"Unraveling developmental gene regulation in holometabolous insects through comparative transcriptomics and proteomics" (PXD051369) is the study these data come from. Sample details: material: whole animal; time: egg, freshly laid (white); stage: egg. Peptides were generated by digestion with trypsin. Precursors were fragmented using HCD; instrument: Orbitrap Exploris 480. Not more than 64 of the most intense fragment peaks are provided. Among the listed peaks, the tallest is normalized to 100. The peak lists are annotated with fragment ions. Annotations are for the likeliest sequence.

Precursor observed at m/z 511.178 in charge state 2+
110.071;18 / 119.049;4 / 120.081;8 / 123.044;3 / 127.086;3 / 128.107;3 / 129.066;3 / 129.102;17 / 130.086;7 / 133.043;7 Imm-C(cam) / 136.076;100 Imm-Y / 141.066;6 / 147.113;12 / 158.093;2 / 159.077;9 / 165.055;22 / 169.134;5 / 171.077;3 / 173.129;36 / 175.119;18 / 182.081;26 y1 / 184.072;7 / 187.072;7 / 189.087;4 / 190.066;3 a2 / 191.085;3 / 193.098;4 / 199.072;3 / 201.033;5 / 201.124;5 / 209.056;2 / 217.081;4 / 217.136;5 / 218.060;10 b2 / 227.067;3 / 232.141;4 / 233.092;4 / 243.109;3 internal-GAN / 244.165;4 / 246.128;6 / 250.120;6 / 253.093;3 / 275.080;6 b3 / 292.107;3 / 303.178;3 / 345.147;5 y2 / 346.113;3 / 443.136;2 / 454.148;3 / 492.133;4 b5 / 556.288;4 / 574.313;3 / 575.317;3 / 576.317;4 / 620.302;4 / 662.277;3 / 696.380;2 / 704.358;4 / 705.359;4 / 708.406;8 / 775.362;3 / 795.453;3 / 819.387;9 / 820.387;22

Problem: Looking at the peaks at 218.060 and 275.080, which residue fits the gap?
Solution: The spacing of 57.020 matches glycine (G), whose residue mass is 57.021.

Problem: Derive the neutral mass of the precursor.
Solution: 1020.341 Da, which is the difference m/z − 1.00728 multiplied by 2.

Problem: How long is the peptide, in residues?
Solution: Residue count: 9.

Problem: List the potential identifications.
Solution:
1. GC(cam)GC(cam)GANYY	98%